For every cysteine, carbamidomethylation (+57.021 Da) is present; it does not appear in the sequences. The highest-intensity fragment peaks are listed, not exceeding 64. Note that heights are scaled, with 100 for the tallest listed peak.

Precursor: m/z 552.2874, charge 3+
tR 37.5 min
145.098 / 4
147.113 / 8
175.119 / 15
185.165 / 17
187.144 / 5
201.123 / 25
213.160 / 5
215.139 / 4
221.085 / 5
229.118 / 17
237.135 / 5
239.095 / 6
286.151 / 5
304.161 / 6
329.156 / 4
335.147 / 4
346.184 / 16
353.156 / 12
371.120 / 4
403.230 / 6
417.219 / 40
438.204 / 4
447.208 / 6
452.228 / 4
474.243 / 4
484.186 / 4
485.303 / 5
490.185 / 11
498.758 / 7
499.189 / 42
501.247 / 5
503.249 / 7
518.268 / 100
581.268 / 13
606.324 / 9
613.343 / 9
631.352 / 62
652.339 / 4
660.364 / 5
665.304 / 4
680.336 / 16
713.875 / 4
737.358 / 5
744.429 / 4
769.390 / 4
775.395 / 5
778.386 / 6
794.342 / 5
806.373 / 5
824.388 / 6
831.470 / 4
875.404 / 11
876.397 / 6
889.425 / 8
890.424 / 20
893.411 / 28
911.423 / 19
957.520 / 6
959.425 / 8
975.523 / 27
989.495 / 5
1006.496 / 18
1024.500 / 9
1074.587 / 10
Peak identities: y1 175.119, internal-LT-CO 187.144, a2 201.123, internal-LT 215.139, b2 229.118, internal-HV 237.135, y3-NH3 329.156, internal-SQH-H2O 335.147, y3 346.184, internal-SQH 353.156, y4 417.219, b9-H2O^2 447.208, internal-SQHV 452.228, y5-NH3 501.247, y5 518.268, b5 581.268, y12^2 606.324, y6-H2O 613.343, y6 631.352, a6 652.339, b6 680.336, y14^2 713.875, b7 737.358, y7 744.429, y15-H2O^2 769.390, y15^2 778.386, b8-H2O 806.373, b8 824.388, y8 831.470, b9-H2O 893.411, b9 911.423, y10-H2O 957.520, y10 975.523, b10-H2O 1006.496, b10 1024.500, y11 1074.587
Assignment: VESQHVGSSILTANGR (confidence 99%)
PTMs: none
Precursor error: -1.9 ppm
Bond coverage: 13 of 15
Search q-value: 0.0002
Source protein: Apolipoprotein B-100 (Apob, E9Q414)
Location: 2986-3001
Order not fixed by the main ion series: S3-Q4, N14-G15

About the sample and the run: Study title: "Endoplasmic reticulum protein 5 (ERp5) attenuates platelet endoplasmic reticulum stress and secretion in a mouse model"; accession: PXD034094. Taxonomy: Mus musculus. Sample conditions: genotype: wild type; material: platelet releasate; treatment: thrombin 0.5 U/ml; time: 5 min; sex: male. Enzymatic digestion was performed using trypsin. Instrument used: Q Exactive HF. Fragmentation used: HCD.